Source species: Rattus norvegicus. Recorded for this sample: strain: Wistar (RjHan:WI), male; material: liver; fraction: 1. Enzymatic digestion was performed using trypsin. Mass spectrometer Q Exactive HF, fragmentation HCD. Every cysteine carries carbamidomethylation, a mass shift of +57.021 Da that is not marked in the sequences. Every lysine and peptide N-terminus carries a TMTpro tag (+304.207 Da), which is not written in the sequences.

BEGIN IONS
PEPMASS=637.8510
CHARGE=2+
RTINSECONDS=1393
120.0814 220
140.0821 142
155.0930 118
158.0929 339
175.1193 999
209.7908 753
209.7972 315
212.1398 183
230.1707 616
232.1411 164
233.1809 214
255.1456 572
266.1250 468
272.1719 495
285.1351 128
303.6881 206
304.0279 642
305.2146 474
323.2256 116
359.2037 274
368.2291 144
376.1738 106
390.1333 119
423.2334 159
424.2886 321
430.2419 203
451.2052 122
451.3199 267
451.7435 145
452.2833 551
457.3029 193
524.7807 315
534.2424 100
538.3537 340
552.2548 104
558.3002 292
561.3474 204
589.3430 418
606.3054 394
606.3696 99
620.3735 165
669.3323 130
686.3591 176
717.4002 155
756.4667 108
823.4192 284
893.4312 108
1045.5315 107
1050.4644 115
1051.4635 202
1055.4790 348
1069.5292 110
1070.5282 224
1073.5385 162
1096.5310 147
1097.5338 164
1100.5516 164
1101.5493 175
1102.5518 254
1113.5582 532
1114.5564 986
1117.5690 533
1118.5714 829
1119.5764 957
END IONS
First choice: FHQQGTPR
Conf.: 99%
Modified residues: only the fixed ones | Elemental formula: C50[13C]7H88N16[15N]2O15 | Theoretical neutral mass: 1273.6852 Da | Explained intensity: 33% | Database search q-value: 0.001 | Observed mass: 1273.687 Da
Identified fragments: immonium F 120.0814 | y1-NH3 158.0929 | y1 175.1193 | y2-NH3 255.1456 | y2 272.1719 | whole tag 305.2146 | b4++ 423.2334 | a1 424.2886 | y4 430.2419 | HQQG internal 451.2052 | b5++ 451.7435 | b1 452.2833 | y5 558.3002 | a2 561.3474 | b2 589.3430 | y6-NH3 669.3323 | y6 686.3591 | b3 717.4002 | y7 823.4192